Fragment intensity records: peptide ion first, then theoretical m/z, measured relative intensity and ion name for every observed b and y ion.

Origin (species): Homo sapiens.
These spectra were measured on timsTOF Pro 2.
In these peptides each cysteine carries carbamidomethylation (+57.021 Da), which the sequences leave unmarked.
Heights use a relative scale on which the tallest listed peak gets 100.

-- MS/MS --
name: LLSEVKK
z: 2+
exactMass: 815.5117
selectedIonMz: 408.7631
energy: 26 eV
       MZ    Height       ion
=============================
  590.351       100      y(5)
  374.276        32      y(3)
  703.435        20      y(6)
  314.207         9      b(3)
  443.250         7      b(4)
  275.208         6      y(2)
  227.175         6      b(2)
  542.318         6      b(5)
  503.319         2      y(4)
  670.413         2      b(6)

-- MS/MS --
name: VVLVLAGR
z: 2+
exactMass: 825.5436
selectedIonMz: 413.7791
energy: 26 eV
       MZ    Height       ion
=============================
  628.414       100      y(6)
  515.330        84      y(5)
  416.262        55      y(4)
  312.228        33      b(3)
  303.178        31      y(3)
  727.482        18      y(7)

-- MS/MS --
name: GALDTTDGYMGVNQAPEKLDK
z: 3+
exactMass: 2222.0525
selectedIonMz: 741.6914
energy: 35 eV
       MZ    Height       ion
=============================
  933.949       100   y(17)++
 1141.621        80     y(10)
  991.462        76   y(18)++
  357.177        63      b(4)
  800.451        63      y(7)
  242.150        55      b(3)
 1042.553        40      y(9)
  503.319        37      y(4)
  458.225        37      b(5)
  729.414        37      y(6)
  375.224        36      y(3)
  599.825        34   y(11)++
 1329.683        34     y(12)
  832.901        31   y(15)++
  665.345        26   y(12)++
  365.211        23    y(6)++
  775.388        21   y(14)++
  521.780        20    y(9)++
 1198.643        20     y(11)
  674.299        17      b(7)
 1048.004        17   y(19)++
 1038.981        16   b(20)++
  883.425        14   y(16)++
  632.361         8      y(5)
 1082.446         8     b(11)

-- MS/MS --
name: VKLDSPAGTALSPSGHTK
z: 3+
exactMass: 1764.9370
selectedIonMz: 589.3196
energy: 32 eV
       MZ    Height       ion
=============================
  713.352       100   y(15)++
  357.182        97    y(7)++
  826.442        73      y(8)
  897.479        66      y(9)
  869.473        63      b(9)
  320.687        45    b(6)++
  529.273        43      y(5)
  626.326        40      y(6)
  228.644        39    b(4)++
  713.358        36      y(7)
  612.323        31   y(13)++
  940.510        19     b(10)
  768.425        16      b(8)

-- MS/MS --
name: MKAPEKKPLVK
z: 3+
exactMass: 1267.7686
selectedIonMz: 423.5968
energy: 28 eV
       MZ    Height       ion
=============================
  469.805       100    y(8)++
  456.318        97      y(4)
  246.181        77      y(2)
  938.603        37      y(8)
  569.371        35   y(10)++
  712.508        31      y(6)
  505.324        28    y(9)++
  260.143        26      b(2)
  584.413        25      y(5)
  331.180        22      b(3)
  557.275        20      b(5)
  841.551        17      y(7)
  685.370        12      b(6)
  359.265        10      y(3)
 1009.640        10      y(9)

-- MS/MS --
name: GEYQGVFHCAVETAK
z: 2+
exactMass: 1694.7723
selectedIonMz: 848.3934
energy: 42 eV
       MZ    Height       ion
=============================
  448.240       100      y(4)
  618.346        98      y(6)
 1062.504        80      y(9)
  778.376        70      y(7)
  319.198        61      y(3)
  915.435        49      y(8)
  535.215        40      b(5)
  547.309        38      y(5)
 1161.572        30     y(10)
  634.283        26      b(6)
 1218.594        26     y(11)
  781.352        24      b(7)
 1078.441        17      b(9)
 1377.589        13     b(12)
  478.193        12      b(4)
  918.410        12      b(8)

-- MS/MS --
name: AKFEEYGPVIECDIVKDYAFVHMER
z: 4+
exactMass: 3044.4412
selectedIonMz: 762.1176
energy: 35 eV
       MZ    Height       ion
=============================
  648.314       100   y(10)++
  435.202        98      y(3)
 1021.499        91      b(9)
 1111.043        84   y(18)++
 1139.553        79   y(19)++
  572.261        73      y(4)
  891.919        72   y(14)++
  336.168        62    y(5)++
  409.703        59    y(6)++
  768.356        59      b(6)
 1134.583        59     b(10)
  697.848        57   y(11)++
  825.378        57      b(7)
  956.440        54   y(15)++
 1167.525        52      y(9)
  584.266        51    y(9)++
  605.293        50      b(5)
 1114.533        48   b(19)++
  811.903        47   y(13)++
 1052.498        45      y(8)
  769.845        34   b(13)++
  818.398        34      y(6)
 1012.982        33   y(16)++
 1350.128        27   y(22)++
  526.753        25    y(8)++
 1538.683        24     b(13)
 1263.626        23     b(11)
  889.435        21      y(7)
  413.193        14    b(7)++
  671.329        12      y(5)
  826.387        11   b(14)++
  476.250        10      b(4)
  511.253        10    b(9)++
 1507.773        10     y(12)

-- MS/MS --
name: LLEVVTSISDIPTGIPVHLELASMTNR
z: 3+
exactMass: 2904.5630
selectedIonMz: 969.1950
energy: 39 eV
       MZ    Height       ion
=============================
  868.462       100   y(16)++
 1176.615        91   y(22)++
  455.286        88      b(4)
 1082.575        69   y(20)++
 1026.033        67   y(19)++
  982.517        62   y(18)++
 1226.149        62   y(23)++
 1275.683        60   y(24)++
 1126.091        59   y(21)++
  655.403        48      b(6)
  554.355        45      b(5)
 1057.578        40     b(10)
  855.519        34      b(8)
 1368.762        21     b(13)
  684.359        19   y(12)++
 1537.816        19     y(14)
 1638.863        19     y(15)
  942.551        17      b(9)

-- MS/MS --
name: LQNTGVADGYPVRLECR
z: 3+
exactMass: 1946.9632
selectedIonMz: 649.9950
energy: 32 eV
       MZ    Height       ion
=============================
  575.295       100    y(9)++
  853.918        81   y(15)++
  632.809        68   y(10)++
  746.372        66   y(13)++
  668.327        64   y(11)++
  577.276        57      y(4)
  335.150        49      y(2)
  464.192        46      y(3)
  856.416        44      b(9)
  796.896        42   y(14)++
  465.253        35    y(7)++
 1434.716        22     y(12)
  356.193        19      b(3)
  242.150        11      b(2)